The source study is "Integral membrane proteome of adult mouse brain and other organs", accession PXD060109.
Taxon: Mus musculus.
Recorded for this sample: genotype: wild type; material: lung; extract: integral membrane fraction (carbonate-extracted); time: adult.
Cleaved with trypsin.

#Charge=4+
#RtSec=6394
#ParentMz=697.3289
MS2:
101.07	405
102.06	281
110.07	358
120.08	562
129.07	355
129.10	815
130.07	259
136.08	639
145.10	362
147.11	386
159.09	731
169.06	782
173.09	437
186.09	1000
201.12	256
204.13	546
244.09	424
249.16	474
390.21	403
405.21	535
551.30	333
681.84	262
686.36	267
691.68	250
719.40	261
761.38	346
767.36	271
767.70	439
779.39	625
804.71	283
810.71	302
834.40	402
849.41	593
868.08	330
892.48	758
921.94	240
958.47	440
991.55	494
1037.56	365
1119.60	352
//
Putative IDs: {"GQTAESLEEHNLDIC(+71.04)ADKIEEWGK": "35%"}
Observed mass: 2785.286 Da
Annotated peaks: 186.09 is b2, 129.10 is y1-H2O, 169.06 is b2-NH3, 159.09 is imm W, 204.13 is y2, 767.70 is y19^3+ 13C, 101.07 is imm Q, 390.21 is y3, 147.11 is y1, 110.07 is imm H, 761.38 is y6, 102.06 is imm E, 767.36 is y19^3+, 681.84 is y11^2+